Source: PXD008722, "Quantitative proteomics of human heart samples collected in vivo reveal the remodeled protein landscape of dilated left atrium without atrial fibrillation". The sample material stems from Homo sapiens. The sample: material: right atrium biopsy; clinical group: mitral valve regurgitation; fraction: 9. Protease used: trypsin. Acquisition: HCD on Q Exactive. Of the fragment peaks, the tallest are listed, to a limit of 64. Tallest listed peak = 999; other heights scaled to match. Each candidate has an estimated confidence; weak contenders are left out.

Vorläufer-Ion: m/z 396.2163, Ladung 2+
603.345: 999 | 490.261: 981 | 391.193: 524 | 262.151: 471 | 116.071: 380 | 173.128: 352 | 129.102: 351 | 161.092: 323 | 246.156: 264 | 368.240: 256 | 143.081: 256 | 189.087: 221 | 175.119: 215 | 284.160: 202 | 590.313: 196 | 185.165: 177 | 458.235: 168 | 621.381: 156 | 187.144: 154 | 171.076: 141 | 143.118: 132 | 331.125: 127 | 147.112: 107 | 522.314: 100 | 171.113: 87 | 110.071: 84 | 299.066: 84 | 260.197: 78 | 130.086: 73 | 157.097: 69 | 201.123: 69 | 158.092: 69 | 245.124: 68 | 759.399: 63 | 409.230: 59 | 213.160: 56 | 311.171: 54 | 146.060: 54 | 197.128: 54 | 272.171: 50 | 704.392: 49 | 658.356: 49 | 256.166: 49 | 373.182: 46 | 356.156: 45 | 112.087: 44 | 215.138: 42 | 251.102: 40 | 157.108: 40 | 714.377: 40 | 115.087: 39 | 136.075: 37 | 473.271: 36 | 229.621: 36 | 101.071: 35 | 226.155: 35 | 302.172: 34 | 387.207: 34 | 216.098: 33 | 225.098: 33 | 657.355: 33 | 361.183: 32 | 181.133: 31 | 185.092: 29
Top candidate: STLVESR, 0.99
Mods: none; Calculated monoisotopic mass: 790.4185 Da; Precursor error: -0.5 ppm; Matched intensity: 53%; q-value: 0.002; Source protein: Serine/threonine-protein kinase mTOR (MTOR, P42345); Position in protein: 354-360; Taxon: Homo sapiens
What each peak is:
603.345: 999 y5 | 490.261: 981 y4 | 391.193: 524 y3 | 262.151: 471 y2 | 116.071: 380 ? | 173.128: 352 ? | 129.102: 351 ? | 161.092: 323 a2 | 246.156: 264 ? | 368.240: 256 ? | 143.081: 256 ? | 189.087: 221 b2 | 175.119: 215 y1 | 284.160: 202 b3-H2O | 590.313: 196 ? | 185.165: 177 int LV-CO | 458.235: 168 ? | 621.381: 156 ? | 187.144: 154 int TL-CO | 171.076: 141 b2-H2O | 143.118: 132 ? | 331.125: 127 ? | 147.112: 107 ? | 522.314: 100 ? | 171.113: 87 ? | 110.071: 84 ? | 299.066: 84 ? | 260.197: 78 ? | 130.086: 73 ? | 157.097: 69 ? | 201.123: 69 ? | 158.092: 69 y1-NH3 | 245.124: 68 y2-NH3 | 759.399: 63 ? | 409.230: 59 ? | 213.160: 56 int LV | 311.171: 54 ? | 146.060: 54 ? | 197.128: 54 int TL-H2O | 272.171: 50 ? | 704.392: 49 y6 | 658.356: 49 ? | 256.166: 49 ? | 373.182: 46 y3-H2O | 356.156: 45 ? | 112.087: 44 immonium R-NH3 | 215.138: 42 int TL | 251.102: 40 ? | 157.108: 40 y1-H2O | 714.377: 40 ? | 115.087: 39 ? | 136.075: 37 ? | 473.271: 36 ? | 229.621: 36 ? | 101.071: 35 ? | 226.155: 35 ? | 302.172: 34 b3 | 387.207: 34 prec-H2O++ | 216.098: 33 ? | 225.098: 33 ? | 657.355: 33 ? | 361.183: 32 ? | 181.133: 31 ? | 185.092: 29 ?